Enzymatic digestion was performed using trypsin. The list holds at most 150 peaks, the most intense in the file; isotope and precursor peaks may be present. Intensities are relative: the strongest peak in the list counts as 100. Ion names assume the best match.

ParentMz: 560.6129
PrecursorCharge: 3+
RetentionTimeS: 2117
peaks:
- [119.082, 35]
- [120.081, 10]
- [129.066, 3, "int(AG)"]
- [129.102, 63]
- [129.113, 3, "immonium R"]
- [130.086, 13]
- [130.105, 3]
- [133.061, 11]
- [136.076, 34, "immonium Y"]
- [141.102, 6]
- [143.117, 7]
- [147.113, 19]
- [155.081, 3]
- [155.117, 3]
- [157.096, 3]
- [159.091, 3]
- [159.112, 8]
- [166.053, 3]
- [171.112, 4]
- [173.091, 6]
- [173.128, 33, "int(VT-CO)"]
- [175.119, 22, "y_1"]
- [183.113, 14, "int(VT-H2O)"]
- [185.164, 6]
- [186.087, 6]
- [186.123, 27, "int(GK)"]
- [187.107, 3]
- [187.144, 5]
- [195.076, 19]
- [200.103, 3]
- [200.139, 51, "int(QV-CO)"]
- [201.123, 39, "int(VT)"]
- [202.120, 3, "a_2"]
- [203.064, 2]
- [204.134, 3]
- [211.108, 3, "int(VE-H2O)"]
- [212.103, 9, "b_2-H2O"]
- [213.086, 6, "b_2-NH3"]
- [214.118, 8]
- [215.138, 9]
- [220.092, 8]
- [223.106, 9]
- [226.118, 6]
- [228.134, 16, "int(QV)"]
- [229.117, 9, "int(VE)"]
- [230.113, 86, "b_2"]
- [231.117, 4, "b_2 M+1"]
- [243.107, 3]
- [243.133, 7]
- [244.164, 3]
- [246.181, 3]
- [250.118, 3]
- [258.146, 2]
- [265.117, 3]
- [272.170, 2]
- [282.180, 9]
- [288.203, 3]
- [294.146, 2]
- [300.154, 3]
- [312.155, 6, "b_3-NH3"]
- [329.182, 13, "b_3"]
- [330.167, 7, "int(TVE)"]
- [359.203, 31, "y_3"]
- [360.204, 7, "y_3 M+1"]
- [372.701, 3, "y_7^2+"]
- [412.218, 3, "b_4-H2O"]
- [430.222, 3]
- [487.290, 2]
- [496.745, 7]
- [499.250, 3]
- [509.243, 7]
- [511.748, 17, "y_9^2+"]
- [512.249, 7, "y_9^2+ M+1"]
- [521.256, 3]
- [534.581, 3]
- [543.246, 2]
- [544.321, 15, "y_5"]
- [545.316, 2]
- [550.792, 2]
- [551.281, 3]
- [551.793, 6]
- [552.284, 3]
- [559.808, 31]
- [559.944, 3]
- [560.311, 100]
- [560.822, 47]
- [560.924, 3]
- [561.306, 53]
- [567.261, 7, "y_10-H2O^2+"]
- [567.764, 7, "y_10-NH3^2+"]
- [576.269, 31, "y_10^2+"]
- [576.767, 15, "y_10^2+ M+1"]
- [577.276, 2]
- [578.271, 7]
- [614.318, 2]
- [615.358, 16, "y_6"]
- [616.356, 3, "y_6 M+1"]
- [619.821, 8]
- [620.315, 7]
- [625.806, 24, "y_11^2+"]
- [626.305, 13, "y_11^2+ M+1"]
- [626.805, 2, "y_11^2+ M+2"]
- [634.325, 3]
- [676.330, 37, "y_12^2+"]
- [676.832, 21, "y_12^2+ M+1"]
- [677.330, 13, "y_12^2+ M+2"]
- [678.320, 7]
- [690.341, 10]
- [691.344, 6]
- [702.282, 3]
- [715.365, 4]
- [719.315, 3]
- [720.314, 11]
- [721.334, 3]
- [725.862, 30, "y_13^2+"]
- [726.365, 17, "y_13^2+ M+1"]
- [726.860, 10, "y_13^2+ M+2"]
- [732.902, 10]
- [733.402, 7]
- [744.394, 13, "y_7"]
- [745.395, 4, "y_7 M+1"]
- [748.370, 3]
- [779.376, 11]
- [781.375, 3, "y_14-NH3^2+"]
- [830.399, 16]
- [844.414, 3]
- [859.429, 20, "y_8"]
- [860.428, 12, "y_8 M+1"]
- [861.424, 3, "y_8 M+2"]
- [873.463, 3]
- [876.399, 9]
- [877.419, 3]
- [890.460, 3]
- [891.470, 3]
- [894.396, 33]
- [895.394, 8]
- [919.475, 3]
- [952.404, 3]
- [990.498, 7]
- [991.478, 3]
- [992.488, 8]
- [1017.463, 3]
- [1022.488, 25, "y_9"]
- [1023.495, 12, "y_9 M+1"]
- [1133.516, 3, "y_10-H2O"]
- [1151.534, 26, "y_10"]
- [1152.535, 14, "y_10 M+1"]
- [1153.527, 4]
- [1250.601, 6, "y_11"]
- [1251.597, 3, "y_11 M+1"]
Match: TQVTVEYDEAGKPSR (99%)
Modified residues: none; Elemental formula: C71H114N20O27; Monoisotopic mass: 1678.8162 Da; Precursor mass error: +0.4 ppm; Cleavages seen: 11 of 14; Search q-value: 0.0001; Order taken from the database: T1-Q2, G11-K12, P13-S14